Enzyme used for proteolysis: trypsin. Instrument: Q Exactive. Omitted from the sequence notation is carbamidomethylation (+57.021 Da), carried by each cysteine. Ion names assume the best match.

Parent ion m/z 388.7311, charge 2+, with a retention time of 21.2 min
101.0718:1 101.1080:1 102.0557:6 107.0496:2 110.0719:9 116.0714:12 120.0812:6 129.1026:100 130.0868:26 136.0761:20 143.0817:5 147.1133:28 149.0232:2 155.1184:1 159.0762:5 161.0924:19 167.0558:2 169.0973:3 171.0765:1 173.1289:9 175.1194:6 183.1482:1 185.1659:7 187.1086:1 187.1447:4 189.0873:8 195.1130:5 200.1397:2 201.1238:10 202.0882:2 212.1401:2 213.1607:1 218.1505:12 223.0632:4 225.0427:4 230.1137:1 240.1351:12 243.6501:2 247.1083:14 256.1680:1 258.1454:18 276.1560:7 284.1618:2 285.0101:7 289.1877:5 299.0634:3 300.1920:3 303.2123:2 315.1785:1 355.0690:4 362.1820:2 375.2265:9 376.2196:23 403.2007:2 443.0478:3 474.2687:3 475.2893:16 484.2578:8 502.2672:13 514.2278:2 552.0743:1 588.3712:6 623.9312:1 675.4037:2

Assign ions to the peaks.
147.1133  y1 +K
218.1505  y2 +A
289.1877  y3 +A
376.2196  y4 +S
475.2893  y5 +V
588.3712  y6 +I
675.4037  y7 +S
189.0873  b2 +TS
129.1026  y1-H2O
130.0868  y1-NH3
200.1397  y2-H2O
201.1238  y2-NH3
171.0765  b2-H2O
284.1618  b3-H2O
161.0924  a2
230.1137  internal SAA
240.1351  internal VSA-H2O
258.1454  internal VSA
300.1920  internal SIV
101.1080  imm. K

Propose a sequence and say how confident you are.
TSIVSAAK, very high, 99%

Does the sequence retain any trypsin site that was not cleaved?
The peptide contains none.

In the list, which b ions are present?
b2.

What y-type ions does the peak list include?
y1, y2, y3, y4, y5, y6 and y7.